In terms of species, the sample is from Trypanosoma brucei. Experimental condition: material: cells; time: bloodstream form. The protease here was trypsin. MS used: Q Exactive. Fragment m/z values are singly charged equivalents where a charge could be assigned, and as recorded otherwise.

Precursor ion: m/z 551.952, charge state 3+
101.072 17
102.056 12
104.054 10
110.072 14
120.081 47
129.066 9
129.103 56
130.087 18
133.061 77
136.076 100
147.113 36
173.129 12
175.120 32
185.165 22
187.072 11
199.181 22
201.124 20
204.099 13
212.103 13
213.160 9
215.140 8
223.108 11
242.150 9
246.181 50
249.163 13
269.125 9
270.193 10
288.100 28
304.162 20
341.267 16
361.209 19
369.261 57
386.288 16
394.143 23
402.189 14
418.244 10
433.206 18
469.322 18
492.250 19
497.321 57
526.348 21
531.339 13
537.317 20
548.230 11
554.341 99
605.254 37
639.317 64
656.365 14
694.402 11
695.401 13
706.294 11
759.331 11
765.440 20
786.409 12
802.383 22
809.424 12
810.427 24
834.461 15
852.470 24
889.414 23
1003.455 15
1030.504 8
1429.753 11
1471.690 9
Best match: RLVQGPNSYFMDVK
Estimated confidence: almost certain
Modified residues: none
Molecular formula: C74H116N20O21S
Monoisotopic mass: 1652.8345 Da
Bond coverage: 12 of 13
Source protein: 40S ribosomal protein S27, putative (Tb11.01.1475, Q383V7)
Protein positions: 24-37
Organism: Trypanosoma brucei
Precursor neutral mass: 1652.834 Da
Order not shown by the fragments: R1-L2
Interpreted peaks:
m/z 147.113: y1
m/z 246.181: y2
m/z 361.209: y3
m/z 492.250: y4
m/z 639.317: y5
m/z 802.383: y6
m/z 889.414: y7
m/z 1003.455: y8
m/z 270.193: b2
m/z 369.261: b3
m/z 497.321: b4
m/z 249.163: b4^2
m/z 554.341: b5
m/z 765.440: b7
m/z 852.470: b8
m/z 129.103: y1-H2O
m/z 130.087: y1-NH3
m/z 537.317: b5-NH3
m/z 834.461: b8-H2O
m/z 341.267: a3
m/z 469.322: a4
m/z 526.348: a5
m/z 185.165: int LV-CO
m/z 212.103: int PN
m/z 213.160: int LV
m/z 269.125: int GPN
m/z 394.143: int FMD
m/z 101.072: immonium Q
m/z 104.054: immonium M
m/z 120.081: immonium F
m/z 136.076: immonium Y